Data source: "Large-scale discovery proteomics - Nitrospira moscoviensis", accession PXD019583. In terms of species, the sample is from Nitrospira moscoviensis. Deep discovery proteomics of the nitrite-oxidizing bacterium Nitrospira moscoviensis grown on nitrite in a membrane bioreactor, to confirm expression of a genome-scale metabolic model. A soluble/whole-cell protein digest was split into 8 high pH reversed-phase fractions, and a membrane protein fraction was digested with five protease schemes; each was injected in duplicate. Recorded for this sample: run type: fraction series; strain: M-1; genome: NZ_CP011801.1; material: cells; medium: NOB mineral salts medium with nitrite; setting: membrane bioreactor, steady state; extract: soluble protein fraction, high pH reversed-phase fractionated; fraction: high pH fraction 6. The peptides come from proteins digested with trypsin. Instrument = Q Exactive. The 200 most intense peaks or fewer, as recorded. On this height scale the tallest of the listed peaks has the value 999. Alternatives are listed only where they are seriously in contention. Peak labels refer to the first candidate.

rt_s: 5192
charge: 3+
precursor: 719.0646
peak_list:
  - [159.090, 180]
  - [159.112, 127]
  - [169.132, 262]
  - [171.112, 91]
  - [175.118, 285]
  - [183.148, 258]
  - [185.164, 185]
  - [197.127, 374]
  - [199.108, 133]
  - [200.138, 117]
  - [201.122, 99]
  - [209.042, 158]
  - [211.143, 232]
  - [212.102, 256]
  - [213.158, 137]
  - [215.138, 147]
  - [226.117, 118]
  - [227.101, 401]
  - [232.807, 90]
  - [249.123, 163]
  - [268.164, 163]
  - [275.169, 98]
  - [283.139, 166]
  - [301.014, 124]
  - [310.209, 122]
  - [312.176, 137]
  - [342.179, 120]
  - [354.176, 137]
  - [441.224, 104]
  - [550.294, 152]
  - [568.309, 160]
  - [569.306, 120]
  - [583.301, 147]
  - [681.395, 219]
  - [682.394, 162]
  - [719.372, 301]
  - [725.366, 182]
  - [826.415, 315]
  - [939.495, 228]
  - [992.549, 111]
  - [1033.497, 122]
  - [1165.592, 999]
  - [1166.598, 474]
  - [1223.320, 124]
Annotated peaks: 175.118 (y1 +R); 312.176 (y2 +H); 441.224 (y3 +E); 725.366 (y6 +GNI); 826.415 (y7 +T); 939.495 (y8 +I); 1165.592 (y10 +PE); 583.301 (y10²⁺); 212.102 (b2 +NP); 283.139 (b3 +A); 354.176 (b4 +A); 568.309 (b6 +TL); 681.395 (b7 +I); 550.294 (b6-H2O); 169.132 (int PV-CO); 183.148 (int IP-CO); 185.164 (int VI-CO); 197.127 (int PV); 199.108 (int PE-CO); 211.143 (int IP); 213.158 (int VI); 215.138 (int TL); 227.101 (int PE); 310.209 (int IPV); 682.394 (b7 13C); 1166.598 (y10 13C)
Proposed sequence: NPAATLIPVIPEITGNIEHR (confidence 0.99)
Molecular formula: C96H159N27O29
Mass error: -3.6 ppm
Bond coverage: 12 of 19
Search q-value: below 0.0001
Protein match: Glutamate 5-kinase (proB, A0A0K2G8X7)
Location: 187-206
Species: Nitrospira moscoviensis
Measured neutral mass: 2154.172 Da